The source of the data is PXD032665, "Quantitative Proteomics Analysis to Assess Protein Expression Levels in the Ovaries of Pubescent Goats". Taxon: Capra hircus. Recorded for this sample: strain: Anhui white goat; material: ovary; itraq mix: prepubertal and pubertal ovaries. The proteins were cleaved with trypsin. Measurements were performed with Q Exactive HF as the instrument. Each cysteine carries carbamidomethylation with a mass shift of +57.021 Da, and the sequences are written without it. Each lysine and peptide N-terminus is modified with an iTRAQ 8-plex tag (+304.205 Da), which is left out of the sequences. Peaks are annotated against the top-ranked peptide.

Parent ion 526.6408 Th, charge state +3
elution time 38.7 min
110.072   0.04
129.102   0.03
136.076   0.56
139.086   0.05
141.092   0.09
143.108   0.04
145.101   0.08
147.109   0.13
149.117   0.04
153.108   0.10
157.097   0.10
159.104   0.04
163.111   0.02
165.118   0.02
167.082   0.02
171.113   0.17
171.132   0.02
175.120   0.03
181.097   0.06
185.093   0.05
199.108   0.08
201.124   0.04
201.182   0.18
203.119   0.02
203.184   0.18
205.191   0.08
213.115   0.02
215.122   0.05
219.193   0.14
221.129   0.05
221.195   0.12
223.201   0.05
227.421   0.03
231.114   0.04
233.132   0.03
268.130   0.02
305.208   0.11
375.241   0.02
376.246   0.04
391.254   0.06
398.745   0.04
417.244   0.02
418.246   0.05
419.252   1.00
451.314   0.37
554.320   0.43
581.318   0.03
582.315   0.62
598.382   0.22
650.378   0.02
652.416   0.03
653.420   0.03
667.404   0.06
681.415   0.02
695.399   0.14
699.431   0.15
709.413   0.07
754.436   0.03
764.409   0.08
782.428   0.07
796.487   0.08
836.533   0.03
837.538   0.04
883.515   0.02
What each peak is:
| m/z | ion |
|---|---|
| 451.314 | y1 +K |
| 598.382 | y2 +F |
| 699.431 | y3 +T |
| 796.487 | y4 +P |
| 398.745 | y4^2+ |
| 883.515 | y5 +S |
| 419.252 | b1 +N |
| 582.315 | b2 +Y |
| 695.399 | b3 +L |
| 782.428 | b4 +S |
| 681.415 | y3-H2O |
| 391.254 | a1 |
| 554.320 | a2 |
| 667.404 | a3 |
| 754.436 | a4 |
| 171.113 | int. PT-CO |
| 181.097 | int. PT-H2O |
| 199.108 | int. PT |
| 201.124 | int. LS |
| 136.076 | imm(Y) |
| 305.208 | whole tag |
Match: NYLSPTFK (confident, 99%)
Elemental formula: C60[13C]14H116N16[15N]2O19
Monoisotopic mass: 1576.9075 Da
Precursor mass error: -4.4 ppm
Order not shown by the fragments: none